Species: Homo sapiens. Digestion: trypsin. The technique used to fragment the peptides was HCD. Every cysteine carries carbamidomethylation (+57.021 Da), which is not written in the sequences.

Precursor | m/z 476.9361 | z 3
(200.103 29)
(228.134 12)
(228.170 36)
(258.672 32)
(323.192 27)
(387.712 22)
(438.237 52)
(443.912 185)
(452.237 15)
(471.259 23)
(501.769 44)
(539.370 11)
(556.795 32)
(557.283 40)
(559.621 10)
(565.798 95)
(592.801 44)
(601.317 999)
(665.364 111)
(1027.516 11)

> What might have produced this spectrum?
1. VKAQVEEEGKRR (99%)

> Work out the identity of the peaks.
258.672,y4 2+
323.192,y5 2+
387.712,y6 2+
452.237,y7 2+
501.769,y8 2+
565.798,y9 2+
601.317,y10 2+
665.364,y11 2+
443.912,y11 3+
228.170,b2
556.795,y9-H2O 2+
557.283,y9-NH3 2+
592.801,y10-NH3 2+
471.259,precursor-NH3 3+
200.103,int. AQ
228.134,int. QV